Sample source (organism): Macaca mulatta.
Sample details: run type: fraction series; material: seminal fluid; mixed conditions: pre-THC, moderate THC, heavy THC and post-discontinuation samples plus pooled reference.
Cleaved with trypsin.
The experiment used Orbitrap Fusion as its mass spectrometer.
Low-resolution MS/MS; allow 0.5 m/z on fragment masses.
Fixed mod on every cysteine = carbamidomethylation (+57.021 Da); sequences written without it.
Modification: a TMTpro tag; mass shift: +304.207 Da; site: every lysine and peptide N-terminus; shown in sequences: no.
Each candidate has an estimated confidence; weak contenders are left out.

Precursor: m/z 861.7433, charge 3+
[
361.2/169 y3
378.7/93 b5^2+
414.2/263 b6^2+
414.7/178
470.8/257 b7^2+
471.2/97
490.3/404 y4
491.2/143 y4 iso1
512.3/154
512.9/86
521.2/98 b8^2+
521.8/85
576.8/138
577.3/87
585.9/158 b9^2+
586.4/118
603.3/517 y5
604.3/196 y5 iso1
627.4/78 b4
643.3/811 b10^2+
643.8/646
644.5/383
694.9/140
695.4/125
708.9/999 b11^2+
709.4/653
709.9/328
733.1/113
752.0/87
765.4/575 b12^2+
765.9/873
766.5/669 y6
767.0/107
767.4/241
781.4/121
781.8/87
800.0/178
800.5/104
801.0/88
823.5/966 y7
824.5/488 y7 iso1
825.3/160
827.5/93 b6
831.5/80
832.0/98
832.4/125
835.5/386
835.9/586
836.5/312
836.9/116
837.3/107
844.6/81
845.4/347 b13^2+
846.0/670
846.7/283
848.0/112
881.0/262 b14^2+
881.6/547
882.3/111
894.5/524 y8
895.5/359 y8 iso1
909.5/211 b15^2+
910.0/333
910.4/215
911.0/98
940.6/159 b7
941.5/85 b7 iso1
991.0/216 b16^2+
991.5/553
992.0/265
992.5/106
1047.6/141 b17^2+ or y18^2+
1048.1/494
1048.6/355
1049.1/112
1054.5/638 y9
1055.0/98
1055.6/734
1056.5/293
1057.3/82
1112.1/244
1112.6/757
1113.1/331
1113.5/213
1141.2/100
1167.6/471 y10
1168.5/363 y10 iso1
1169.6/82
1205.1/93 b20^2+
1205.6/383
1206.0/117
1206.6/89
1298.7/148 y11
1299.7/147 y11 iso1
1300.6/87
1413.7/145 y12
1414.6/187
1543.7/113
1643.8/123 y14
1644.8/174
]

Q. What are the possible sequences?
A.
* GAGHEAITEDMLCAGYLEGER - very high

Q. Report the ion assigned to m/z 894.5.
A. The ion y8 accounts for m/z 894.5: the last 8 residues (AGYLEGER), charge 1+.

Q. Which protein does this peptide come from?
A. Serine protease 22 (PRSS22, A0A1D5R5A4), residues 321 to 341; it is shared, with other genes numbering 1.

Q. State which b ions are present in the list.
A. b4, b5, b6, b7, b8, b9, b10, b11, b12, b13, b14, b15, b16 and b20.

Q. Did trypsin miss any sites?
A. Missed sites: 0.